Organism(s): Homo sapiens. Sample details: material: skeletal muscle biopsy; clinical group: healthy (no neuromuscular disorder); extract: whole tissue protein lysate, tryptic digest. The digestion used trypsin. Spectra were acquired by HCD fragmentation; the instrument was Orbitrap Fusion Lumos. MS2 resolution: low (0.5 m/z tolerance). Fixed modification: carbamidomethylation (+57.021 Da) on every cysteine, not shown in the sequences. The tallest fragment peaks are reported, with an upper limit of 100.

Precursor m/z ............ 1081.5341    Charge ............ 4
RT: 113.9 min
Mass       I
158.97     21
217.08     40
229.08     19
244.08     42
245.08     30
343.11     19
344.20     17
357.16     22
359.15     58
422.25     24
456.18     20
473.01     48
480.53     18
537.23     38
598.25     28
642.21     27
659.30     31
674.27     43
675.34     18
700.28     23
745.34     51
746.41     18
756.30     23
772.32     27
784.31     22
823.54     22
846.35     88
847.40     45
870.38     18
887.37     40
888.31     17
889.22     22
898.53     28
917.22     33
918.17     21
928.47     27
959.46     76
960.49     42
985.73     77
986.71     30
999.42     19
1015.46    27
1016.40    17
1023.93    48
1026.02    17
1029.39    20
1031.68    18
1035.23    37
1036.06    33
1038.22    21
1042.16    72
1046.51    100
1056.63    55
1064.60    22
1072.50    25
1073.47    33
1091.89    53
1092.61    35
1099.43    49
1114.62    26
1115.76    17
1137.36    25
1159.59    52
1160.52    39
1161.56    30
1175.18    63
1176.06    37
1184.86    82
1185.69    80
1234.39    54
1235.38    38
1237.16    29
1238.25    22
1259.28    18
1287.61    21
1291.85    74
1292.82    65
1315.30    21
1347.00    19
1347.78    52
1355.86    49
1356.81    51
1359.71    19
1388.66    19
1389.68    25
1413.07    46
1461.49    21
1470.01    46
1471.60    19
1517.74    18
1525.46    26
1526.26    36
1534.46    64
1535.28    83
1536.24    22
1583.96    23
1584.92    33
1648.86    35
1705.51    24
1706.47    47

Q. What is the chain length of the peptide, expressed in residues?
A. Residue count: 38.

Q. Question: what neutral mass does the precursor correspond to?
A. 4322.107 Da [(m/z − 1.00728) × 4].

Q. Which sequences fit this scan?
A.
1. AAPFNNWLDGAVEDLQDVWLVHSVEETQSLLTAHDQFK [confident]

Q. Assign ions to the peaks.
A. 158.97 imm W | 422.25 y3 | 480.53 y8++ | 537.23 y4 | 598.25 b6-NH3 | 674.27 y5 | 675.34 y5 M+1 | 745.34 y6 | 746.41 y6 M+1 | 784.31 b7-NH3 or y20-H2O+++ | 846.35 y7 | 847.40 y7 M+1 | 917.22 y16++ | 959.46 y8 | 960.49 y8 M+1 | 985.73 y17++ | 1029.39 b9 | 1035.23 y18++ | 1072.50 y9 | 1091.89 y19++ | 1137.36 y30+++ | 1159.59 y10 | 1160.52 y10 M+1 | 1175.18 y31+++ | 1184.86 y20++ | 1234.39 y21++ | 1237.16 y32+++ or b22-H2O++ | 1287.61 y11 | 1291.85 y22++ | 1355.86 y23++ | 1388.66 y12 | 1470.01 y25++ | 1517.74 y13 | 1525.46 y26-H2O++ | 1534.46 y26++ | 1583.96 y27++ | 1705.51 y30++

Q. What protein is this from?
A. Alpha-actinin-3 (ACTN3, Q08043), residues 532 to 569.

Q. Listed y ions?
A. y3, y4, y5, y6, y7, y8, y9, y10, y11, y12, y13, y16, y17, y18, y19, y20, y21, y22, y23, y25, y26, y27, y30 and y31.

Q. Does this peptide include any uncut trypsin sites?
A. Zero.